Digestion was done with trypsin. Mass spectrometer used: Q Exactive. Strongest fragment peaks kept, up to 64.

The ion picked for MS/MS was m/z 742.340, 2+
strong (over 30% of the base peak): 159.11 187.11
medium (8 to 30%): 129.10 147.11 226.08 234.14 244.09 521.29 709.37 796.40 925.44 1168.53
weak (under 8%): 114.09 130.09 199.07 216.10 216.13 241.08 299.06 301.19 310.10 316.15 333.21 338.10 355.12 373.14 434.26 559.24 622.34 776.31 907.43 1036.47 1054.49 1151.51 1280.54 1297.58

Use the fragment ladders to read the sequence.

The neutral mass calculated from the precursor m/z 742.340 and charge 2+ is 1482.665 Da.

Here is the y series, read from the C-terminus and starting from water plus a proton (19.018):
y1 147.11: +128.09 = K
y2 234.14: +87.03 = S
y3 333.21: +99.07 = V
y4 434.26: +101.05 = T
y5 521.29: +87.03 = S
y6 622.34: +101.05 = T
y7 709.37: +87.03 = S
y8 796.40: +87.03 = S
y9 925.44: +129.04 = E
y10 1054.49: +129.05 = E
y11 1168.53: +114.04 = N
y12 1297.58: +129.05 = E
From the final y ion to the full peptide (MH+): 186.09 = a gap that could be W, or S + V

The b ladder begins at 1.007 (a proton) and is read from the N-terminus:
b2 187.11: +186.10 = a gap that could be S + V
b3 316.15: +129.04 = E
b5 559.24: +243.09 = a gap that could be D + Q, or E + N, or G + W

Sequence with mass gaps: {186.10}ENEESSTSTVSK.

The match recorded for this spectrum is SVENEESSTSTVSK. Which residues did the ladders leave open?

SV accounts for the 186.10 gap (calc. 186.100).
Its calculated mass is 1482.669 Da, and the precursor gives 1482.665.

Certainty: confident, 99%
Peaks accounted for:
y1 147.11
y2 234.14
y3 333.21
y4 434.26
y5 521.29
y6 622.34
y7 709.37
y8 796.40
y9 925.44
y10 1054.49
y11 1168.53
y12 1297.58
b2 187.11
b3 316.15
b5 559.24
y1-H2O 129.10
y1-NH3 130.09
y2-H2O 216.13
y9-H2O 907.43
y10-H2O 1036.47
y11-NH3 1151.51
y12-NH3 1280.54
a2 159.11
int EN-CO 216.10
int EN-H2O 226.08
int EN 244.09
int ENE-H2O 355.12
int ENE 373.14